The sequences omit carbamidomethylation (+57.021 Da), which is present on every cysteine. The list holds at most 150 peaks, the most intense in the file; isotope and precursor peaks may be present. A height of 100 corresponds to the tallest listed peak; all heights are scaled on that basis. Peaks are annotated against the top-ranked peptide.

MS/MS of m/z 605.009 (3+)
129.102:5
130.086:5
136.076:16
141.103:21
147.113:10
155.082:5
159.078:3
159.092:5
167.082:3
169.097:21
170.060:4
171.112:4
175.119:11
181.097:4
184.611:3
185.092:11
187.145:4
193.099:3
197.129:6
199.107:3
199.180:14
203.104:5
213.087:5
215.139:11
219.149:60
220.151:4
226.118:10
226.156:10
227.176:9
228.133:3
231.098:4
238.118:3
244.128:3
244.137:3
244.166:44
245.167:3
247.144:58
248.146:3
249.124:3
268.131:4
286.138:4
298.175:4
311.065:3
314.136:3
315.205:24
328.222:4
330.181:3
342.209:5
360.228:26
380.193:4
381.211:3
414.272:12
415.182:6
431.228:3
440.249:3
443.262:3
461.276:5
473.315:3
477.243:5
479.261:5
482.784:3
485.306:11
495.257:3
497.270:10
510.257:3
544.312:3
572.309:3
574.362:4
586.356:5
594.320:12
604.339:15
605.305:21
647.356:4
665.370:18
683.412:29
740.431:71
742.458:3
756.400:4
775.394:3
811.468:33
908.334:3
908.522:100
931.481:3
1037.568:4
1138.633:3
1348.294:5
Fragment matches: {"147.11": "y1", "244.17": "y2", "315.21": "y3", "414.27": "y4", "485.31": "y5", "586.36": "y6", "683.41": "y7", "342.21": "y7 2+", "740.43": "y8", "811.47": "y9", "908.52": "y10", "1037.57": "y11", "247.14": "b2", "360.23": "b3", "473.32": "b4", "574.36": "b5", "129.10": "y1-H2O", "130.09": "y1-NH3", "226.16": "y2-H2O", "298.18": "y3-NH3", "219.15": "a2", "141.10": "PA-CO internal", "155.08": "GP internal", "169.10": "PA internal", "171.11": "AV internal", "181.10": "PT-H2O internal", "185.09": "TT-H2O internal", "187.15": "IT-CO internal", "197.13": "IT-H2O internal", "199.11": "PT internal", "199.18": "II-CO internal", "203.10": "TT internal", "213.09": "TE-H2O internal", "215.14": "IT internal", "226.12": "PAG internal", "227.18": "II internal", "231.10": "TE internal", "328.22": "IIT internal", "440.25": "PTAVA internal", "495.26": "PAGPTA internal", "220.15": "a2 isotope", "245.17": "y2 isotope", "248.15": "b2 isotope"}
Potential peptides:
#1 FVIITTTEPAGPTAVAPK - very high, 99%
Modified residues: none
Monoisotopic mass: 1812.0033 Da
Share of listed intensity explained: 75%
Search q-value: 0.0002
Source protein: Eukaryotic translation initiation factor 3 subunit B (PRT1, A0A2J8DTU9)
Organism: Verticillium dahliae

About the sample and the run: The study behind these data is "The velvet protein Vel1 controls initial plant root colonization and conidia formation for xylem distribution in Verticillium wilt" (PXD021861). Sample origin: Verticillium dahliae JR2. The enzyme used for digestion was trypsin. Acquisition was done on Q Exactive HF. The peak lists were processed by MaxQuant, which moves fragments of known charge to their 1+ m/z.